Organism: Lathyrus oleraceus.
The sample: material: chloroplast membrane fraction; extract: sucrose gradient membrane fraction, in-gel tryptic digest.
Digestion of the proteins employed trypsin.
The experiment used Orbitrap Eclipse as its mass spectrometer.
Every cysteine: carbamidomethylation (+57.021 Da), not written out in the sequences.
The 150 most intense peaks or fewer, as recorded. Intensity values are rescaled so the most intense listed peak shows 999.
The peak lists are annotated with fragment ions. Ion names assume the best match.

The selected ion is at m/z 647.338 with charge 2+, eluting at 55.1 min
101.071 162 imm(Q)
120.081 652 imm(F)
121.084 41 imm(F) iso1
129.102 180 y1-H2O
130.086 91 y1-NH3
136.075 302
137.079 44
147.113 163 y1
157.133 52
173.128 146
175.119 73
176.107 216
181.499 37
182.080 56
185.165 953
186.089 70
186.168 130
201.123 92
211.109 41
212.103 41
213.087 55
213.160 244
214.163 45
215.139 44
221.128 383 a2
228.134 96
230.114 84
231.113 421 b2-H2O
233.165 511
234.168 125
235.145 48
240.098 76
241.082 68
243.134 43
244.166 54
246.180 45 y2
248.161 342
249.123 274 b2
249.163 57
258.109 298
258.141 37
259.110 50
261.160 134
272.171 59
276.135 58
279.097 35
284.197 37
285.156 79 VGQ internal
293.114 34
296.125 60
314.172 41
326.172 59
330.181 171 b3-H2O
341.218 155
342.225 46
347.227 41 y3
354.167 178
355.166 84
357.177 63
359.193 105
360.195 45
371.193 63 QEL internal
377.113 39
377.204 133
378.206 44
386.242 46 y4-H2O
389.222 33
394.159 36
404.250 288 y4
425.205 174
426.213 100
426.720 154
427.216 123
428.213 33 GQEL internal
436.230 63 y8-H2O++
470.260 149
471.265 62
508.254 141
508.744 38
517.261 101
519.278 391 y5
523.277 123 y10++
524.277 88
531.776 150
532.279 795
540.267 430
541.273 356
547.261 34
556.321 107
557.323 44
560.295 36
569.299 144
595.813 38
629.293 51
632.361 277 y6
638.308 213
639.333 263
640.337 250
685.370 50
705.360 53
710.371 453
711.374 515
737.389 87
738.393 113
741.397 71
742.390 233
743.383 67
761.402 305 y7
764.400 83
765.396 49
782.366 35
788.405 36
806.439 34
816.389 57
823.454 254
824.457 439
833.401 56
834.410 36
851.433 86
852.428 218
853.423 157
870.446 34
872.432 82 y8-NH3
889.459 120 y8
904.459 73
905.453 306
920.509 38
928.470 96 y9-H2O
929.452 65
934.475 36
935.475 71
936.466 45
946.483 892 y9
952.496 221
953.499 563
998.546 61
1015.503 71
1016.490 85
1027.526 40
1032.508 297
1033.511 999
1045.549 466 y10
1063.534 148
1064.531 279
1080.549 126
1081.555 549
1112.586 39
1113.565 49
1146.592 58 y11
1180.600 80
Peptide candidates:
- FTVGQELN(deam)GTVK - confident, 98%
Formula: C57H92N14O20; Calculated monoisotopic mass: 1292.6612 Da; Matched intensity: 26%; Cleavages seen: 11 of 11; Precursor neutral mass: 1292.661 Da; Residues the ladder does not order: none